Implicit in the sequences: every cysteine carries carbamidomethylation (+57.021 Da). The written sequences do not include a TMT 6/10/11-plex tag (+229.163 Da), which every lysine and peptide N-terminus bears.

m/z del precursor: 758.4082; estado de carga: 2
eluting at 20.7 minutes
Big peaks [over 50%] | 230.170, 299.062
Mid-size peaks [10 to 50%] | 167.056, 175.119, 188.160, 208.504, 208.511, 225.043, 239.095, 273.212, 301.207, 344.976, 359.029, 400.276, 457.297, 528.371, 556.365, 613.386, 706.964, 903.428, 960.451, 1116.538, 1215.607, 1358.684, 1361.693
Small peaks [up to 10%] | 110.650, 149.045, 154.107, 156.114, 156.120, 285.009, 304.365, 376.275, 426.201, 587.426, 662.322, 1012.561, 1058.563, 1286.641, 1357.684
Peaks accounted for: 175.12 = y1 +R; 662.32 = y7; 903.43 = y10 +PGS; 960.45 = y11 +G; 1116.54 = y13 +GV; 1215.61 = y14 +V; 301.21 = b1 +A; 400.28 = b2 +V; 457.30 = b3 +G; 556.37 = b4 +V; 613.39 = b5 +G; 1012.56 = b10; 273.21 = a1; 528.37 = a4; 230.17 = tag ion
Proposed sequence: AVGVGPGSSAGSNAR
Reliability: 0.99
PTMs: only the fixed ones
Precursor mass error: +0.9 ppm
Explained intensity: 50%
Bonds covered: 8 of 14
Protein match: Tight junction protein ZO-3 (TJP3, O95049)
Species: Homo sapiens
Measured neutral mass: 1514.802 Da

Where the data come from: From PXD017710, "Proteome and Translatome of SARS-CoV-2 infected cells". The specimen is from Homo sapiens. Sample conditions: run type: fraction series; material: cells; fraction: 7. Protein digestion was performed with trypsin. Fragment spectra were generated by HCD and measured on Q Exactive HF.